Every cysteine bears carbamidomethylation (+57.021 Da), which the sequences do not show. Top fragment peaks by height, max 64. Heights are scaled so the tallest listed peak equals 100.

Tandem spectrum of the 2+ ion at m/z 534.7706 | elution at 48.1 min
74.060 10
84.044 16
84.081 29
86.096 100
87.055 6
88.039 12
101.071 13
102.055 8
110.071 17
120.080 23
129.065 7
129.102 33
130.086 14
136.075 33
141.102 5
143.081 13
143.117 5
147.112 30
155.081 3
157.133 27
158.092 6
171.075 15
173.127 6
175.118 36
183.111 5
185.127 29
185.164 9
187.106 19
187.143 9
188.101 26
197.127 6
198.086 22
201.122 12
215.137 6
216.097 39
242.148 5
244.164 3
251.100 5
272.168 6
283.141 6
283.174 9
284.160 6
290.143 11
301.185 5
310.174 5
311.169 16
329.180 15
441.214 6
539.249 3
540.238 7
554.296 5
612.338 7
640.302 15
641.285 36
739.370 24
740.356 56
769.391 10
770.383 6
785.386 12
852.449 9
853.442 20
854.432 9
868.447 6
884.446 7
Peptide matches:
  NTIVTSYN(+0.98)R	99%
Modifications: deamidation on N8
Chemical formula: C45H73N13O17
Theoretical neutral mass: 1067.5247 Da
Precursor error: +1.8 ppm
Explained intensity: 50%
Backbone bonds with an ion: 6 of 8
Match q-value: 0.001
From protein: Aconitate hydratase, mitochondrial (Aco2, Q99KI0)
Position in protein: 466-474
Organism: Mus musculus
Neutral mass: 1067.527 Da
Annotated peaks:
  74.06 Imm-T
  86.10 Imm-L/I
  87.06 a1
  136.08 Imm-Y
  158.09 y1-17
  173.13 int(VT-28)
  175.12 y1
  183.11 int(VT-18)
  187.14 int(TI-28)
  188.10 a2
  197.13 int(TI-18)
  198.09 b2-18
  201.12 int(VT)
  215.14 int(TI)
  216.10 b2
  251.10 int(SY)
  290.14 y2
  301.19 a3
  311.17 b3-18
  329.18 b3
  540.24 y4
  641.29 y5
  740.36 y6
  853.44 y7

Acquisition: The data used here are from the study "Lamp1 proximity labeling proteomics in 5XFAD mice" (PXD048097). The material is from Mus musculus. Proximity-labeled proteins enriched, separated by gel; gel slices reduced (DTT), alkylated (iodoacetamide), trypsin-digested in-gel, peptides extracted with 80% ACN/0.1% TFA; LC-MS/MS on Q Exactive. Recorded for this sample: treatment: proximity labeling with Lamp1 bait. Digestion enzyme: trypsin. Instrument: Q Exactive; fragmentation: HCD.